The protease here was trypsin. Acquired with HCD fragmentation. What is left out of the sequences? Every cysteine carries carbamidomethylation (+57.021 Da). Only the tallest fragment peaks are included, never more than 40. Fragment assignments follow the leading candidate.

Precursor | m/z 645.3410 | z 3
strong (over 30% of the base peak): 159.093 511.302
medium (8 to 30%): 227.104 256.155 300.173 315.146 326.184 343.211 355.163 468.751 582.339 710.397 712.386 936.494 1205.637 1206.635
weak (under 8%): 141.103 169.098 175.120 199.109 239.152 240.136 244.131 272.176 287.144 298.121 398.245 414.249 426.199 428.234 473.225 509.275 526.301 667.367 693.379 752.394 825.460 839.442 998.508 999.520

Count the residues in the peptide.
17 amino acid residues.

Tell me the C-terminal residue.
R, that is, arginine.

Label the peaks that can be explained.
175.120 is y1 | 343.211 is y3 | 414.249 is y4 | 511.302 is y5 | 256.155 is y5 2+ | 582.339 is y6 | 710.397 is y7 | 839.442 is y8 | 936.494 is y9 | 468.751 is y9 2+ | 1205.637 is y12 | 667.367 is y13 2+ | 287.144 is b2 | 473.225 is b3 | 326.184 is y3-NH3 | 693.379 is y7-NH3 | 141.103 is internal-AP-CO | 169.098 is internal-AP | 199.109 is internal-PT | 227.104 is internal-PE | 240.136 is internal-APA | 272.176 is internal-LW-CO | 300.173 is internal-LW | 315.146 is internal-WQ | 355.163 is internal-PEQ | 398.245 is internal-KPTA | 426.199 is internal-APEQ | 428.234 is internal-LWQ | 159.093 is imm. W | 1206.635 is y12 isotope

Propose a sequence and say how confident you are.
[Acetyl]-MLWQKPTAPEQAPAPAR 0.99

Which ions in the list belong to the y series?
y1, y3, y4, y5, y6, y7, y8, y9, y12 and y13.